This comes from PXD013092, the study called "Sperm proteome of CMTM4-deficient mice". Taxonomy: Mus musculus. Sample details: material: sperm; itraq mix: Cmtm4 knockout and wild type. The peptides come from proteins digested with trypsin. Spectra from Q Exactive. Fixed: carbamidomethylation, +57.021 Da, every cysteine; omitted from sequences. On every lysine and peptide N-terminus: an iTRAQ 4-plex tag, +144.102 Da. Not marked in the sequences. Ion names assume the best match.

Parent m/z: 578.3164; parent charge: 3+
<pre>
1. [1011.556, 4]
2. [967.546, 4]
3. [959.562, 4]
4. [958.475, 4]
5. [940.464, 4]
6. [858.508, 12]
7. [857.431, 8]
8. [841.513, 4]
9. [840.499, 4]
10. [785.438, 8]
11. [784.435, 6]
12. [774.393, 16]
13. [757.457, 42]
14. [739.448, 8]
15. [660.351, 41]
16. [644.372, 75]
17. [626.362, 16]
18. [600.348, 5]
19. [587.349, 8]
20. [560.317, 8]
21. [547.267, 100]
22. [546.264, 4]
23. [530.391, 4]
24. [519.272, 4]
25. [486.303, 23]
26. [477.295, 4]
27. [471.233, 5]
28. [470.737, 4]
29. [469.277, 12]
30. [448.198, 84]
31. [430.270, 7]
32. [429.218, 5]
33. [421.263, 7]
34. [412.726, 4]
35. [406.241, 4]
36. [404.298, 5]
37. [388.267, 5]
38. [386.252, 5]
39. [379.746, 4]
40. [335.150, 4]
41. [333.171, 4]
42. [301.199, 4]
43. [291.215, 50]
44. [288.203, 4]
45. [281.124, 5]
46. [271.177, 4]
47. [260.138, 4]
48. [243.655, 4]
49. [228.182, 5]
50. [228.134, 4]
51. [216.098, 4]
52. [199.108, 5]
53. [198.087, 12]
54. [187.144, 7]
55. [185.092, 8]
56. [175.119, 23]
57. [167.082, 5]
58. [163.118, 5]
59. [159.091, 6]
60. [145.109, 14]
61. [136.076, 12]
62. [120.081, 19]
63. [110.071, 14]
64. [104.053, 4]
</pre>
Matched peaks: 547.267 is b(4); 448.198 is b(3); 644.372 is y(6); 757.457 is y(7); 660.351 is b(5); 486.303 is y(4); 175.119 is y(1); 774.393 is b(6); 626.362 is y(6)-H2O; 145.109 is tag ion; 198.087 is internal-NT-H2O; 469.277 is y(4)-NH3; 858.508 is y(8); 739.448 is y(7)-H2O; 587.349 is y(5); 857.431 is b(7)-H2O; 199.108 is internal-TP; 519.272 is a(4); 104.053 is immonium M; 228.134 is internal-IN; 333.171 is b(2); 243.655 is y(4)^2; 958.475 is b(8)-H2O; 216.098 is internal-NT; 840.499 is y(8)-H2O; 271.177 is y(2)-NH3; 288.203 is y(2)
Peptide call: GMDVINTTLGTPTIR - 99%
PTMs: only the fixed ones
Theoretical neutral mass: 1731.9311 Da
Error: -2.2 ppm
Bonds covered: 12 of 14
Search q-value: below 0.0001
Source protein: EF-hand domain-containing family member B (Efhb, Q8CDU5)
Neutral mass: 1731.927 Da
Residues whose order the peaks leave open: G1-M2, P12-T13